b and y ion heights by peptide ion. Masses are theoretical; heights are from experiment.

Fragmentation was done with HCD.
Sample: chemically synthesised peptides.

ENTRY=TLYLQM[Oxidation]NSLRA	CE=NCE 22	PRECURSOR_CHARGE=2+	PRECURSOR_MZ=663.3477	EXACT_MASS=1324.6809
    '215.139','39' b2
    '246.156','17' y2
    '359.240','4' y3
    '378.202','41' b3
    '446.272','10' y4
    '474.750','7' y8^2+
    '491.286','13' b4
    '556.282','100' y9^2+
    '560.315','13' y5
    '618.824','33' b10^2+
    '619.345','18' b5
    '707.350','24' y6
    '835.409','47' y7
    '948.493','40' y8
    '1080.539','4' b9
    '1111.556','55' y9
END

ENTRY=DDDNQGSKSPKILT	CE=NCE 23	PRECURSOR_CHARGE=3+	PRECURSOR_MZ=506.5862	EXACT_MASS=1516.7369
    '120.066','40' y1
    '231.061','31' b2
    '233.150','6' y2
    '286.194','1' y5^2+
    '329.710','1' y6^2+
    '346.088','5' b3
    '393.758','2' y7^2+
    '430.673','1' b8^2+
    '460.131','2' b4
    '465.785','9' y9^2+
    '474.189','3' b9^2+
    '529.814','5' y10^2+
    '571.381','7' y5
    '586.835','17' y11^2+
    '588.190','3' b5
    '643.305','25' b12^2+
    '644.349','100' y12^2+
    '658.413','4' y6
    '699.847','55' b13^2+
    '701.862','12' y13^2+
END

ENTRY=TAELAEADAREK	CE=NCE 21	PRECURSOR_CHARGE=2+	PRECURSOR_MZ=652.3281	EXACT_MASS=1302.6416
    '147.113','23' y1
    '173.092','33' b2
    '276.155','6' y2
    '302.135','80' b3
    '415.219','51' b4
    '432.257','4' y3
    '486.256','38' b5
    '501.764','46' y9^2+
    '503.294','93' y4
    '566.286','100' y10^2+
    '601.804','20' y11^2+
    '615.298','34' b6
    '618.321','41' y5
    '686.336','13' b7
    '689.358','73' y6
    '801.362','54' b8
    '818.400','84' y7
    '889.437','93' y8
    '1002.521','29' y9
    '1131.564','14' y10
    '1157.543','14' b11
END

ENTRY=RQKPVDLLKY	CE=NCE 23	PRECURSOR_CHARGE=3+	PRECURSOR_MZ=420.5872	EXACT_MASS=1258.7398
    '182.081','93' y1
    '255.661','13' b4^2+
    '285.167','10' b2
    '305.195','41' b5^2+
    '310.176','22' y2
    '362.709','40' b6^2+
    '413.262','48' b3
    '419.251','46' b7^2+
    '423.260','10' y3
    '424.250','39' y7^2+
    '475.793','59' b8^2+
    '510.315','2' b4
    '536.344','18' y4
    '539.840','100' b9^2+
    '609.383','6' b5
    '651.371','48' y5
    '724.410','8' b6
    '750.440','6' y6
    '837.494','11' b7
    '847.492','7' y7
    '950.578','34' b8
END